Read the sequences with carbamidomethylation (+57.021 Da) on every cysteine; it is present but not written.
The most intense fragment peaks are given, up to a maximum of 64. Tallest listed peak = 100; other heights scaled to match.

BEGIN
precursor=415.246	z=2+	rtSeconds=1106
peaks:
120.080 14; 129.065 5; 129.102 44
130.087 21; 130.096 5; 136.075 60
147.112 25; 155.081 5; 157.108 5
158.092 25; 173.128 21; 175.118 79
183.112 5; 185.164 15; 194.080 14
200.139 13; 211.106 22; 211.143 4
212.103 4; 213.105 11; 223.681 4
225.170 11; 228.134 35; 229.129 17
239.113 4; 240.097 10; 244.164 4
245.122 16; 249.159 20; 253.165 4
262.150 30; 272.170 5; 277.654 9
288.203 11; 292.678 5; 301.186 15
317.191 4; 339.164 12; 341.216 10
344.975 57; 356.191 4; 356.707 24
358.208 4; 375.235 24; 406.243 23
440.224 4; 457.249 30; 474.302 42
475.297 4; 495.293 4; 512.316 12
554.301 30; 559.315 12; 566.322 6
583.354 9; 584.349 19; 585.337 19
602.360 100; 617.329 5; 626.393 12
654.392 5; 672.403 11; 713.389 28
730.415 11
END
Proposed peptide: VQQVISR, 0.99
Bonds covered: 6 of 6 | From protein: Uncharacterized protein C5orf47 homolog (Q24JP4) | Residues: 133-139 | Observed mass: 828.477 Da | Order not shown by the fragments: none
Assigned peaks: {"157.108": "y1-H2O", "158.092": "y1-NH3", "175.118": "y1", "200.139": "a2", "211.106": "b2-NH3", "228.134": "b2", "245.122": "y2-NH3", "262.150": "y2", "292.678": "y5-H2O^2", "339.164": "b3-NH3", "341.216": "QVI internal", "356.191": "b3", "356.707": "y6-H2O^2", "358.208": "y3-NH3", "375.235": "y3", "406.243": "precursor-H2O^2", "474.302": "y4", "584.349": "y5-H2O", "585.337": "y5-NH3", "602.360": "y5", "713.389": "y6-NH3", "730.415": "y6"}

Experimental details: Sample organism: Mus musculus. Sample details: material: male germ cells; fraction: fraction 3. Protein digestion was performed with trypsin. The mass spectrometer used was Q Exactive HF, with HCD as the fragmentation method.